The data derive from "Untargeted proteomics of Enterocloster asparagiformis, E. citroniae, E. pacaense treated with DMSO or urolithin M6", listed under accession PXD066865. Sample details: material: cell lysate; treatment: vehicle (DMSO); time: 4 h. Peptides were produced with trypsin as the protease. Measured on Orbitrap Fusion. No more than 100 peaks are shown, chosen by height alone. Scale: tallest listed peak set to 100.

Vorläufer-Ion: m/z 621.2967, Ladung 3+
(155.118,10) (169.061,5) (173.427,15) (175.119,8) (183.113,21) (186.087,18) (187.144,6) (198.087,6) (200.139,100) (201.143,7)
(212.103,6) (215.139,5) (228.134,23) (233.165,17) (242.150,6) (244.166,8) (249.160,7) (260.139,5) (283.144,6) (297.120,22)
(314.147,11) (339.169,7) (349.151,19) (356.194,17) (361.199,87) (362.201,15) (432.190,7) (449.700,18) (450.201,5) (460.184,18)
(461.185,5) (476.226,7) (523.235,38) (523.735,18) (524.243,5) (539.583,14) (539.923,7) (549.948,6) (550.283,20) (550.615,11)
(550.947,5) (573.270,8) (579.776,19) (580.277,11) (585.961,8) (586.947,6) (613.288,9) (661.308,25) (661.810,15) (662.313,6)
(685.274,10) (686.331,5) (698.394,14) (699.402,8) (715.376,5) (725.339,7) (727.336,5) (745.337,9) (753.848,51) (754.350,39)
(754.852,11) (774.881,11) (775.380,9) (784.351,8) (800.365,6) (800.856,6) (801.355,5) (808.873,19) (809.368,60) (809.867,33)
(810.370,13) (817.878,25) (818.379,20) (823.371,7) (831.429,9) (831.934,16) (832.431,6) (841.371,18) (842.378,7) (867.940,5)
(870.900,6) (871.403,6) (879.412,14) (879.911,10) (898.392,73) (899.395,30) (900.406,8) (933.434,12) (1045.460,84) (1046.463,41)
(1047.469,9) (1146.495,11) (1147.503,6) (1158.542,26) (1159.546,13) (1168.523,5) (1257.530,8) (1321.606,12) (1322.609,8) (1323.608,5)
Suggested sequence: NLQGQYLFGGGNHDWR (prob. 0.99)
Formula: C83H116N26O24
Theoretical neutral mass: 1860.8656 Da
Mass error: +1.4 ppm
Intensity explained: 71%
Bond coverage: 13 of 15
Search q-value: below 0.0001
Protein match: ABC transporter, substrate-binding protein, family 5 (CLOSTASPAR_00501, C0CU52)
Protein's organism: [Clostridium] asparagiforme
Observed mass: 1860.868 Da
Order taken from the database: N1-L2, G11-N12
Peak identities:
m/z 175.119: y1
m/z 361.199: y2
m/z 476.226: y3
m/z 613.288: y4
m/z 784.351: y6
m/z 841.371: y7
m/z 898.392: y8
m/z 449.700: y8^2
m/z 1045.460: y9
m/z 523.235: y9^2
m/z 1158.542: y10
m/z 579.776: y10^2
m/z 1321.606: y11
m/z 661.308: y11^2
m/z 725.339: y12^2
m/z 753.848: y13^2
m/z 817.878: y14^2
m/z 228.134: b2
m/z 356.194: b3
m/z 745.337: y13-NH3^2
m/z 808.873: y14-H2O^2
m/z 809.368: y14-NH3^2
m/z 339.169: b3-NH3
m/z 686.331: b6-H2O
m/z 200.139: a2
m/z 186.087: QG internal
m/z 242.150: LQ internal
m/z 314.147: QGQ internal
m/z 349.151: GQY internal
m/z 201.143: a2 M+1
m/z 362.201: y2 M+1
m/z 450.201: y8^2 M+1
m/z 523.735: y9^2 M+1
m/z 580.277: y10^2 M+1
m/z 661.810: y11^2 M+1
m/z 662.313: y11^2 M+2
m/z 754.350: y13^2 M+1
m/z 754.852: y13^2 M+2
m/z 809.867: y14-NH3^2 M+1
m/z 810.370: y14-NH3^2 M+2
m/z 818.379: y14^2 M+1
m/z 842.378: y7 M+1
m/z 899.395: y8 M+1
m/z 900.406: y8 M+2
m/z 1046.463: y9 M+1
m/z 1047.469: y9 M+2
m/z 1159.546: y10 M+1
m/z 1322.609: y11 M+1
m/z 1323.608: y11 M+2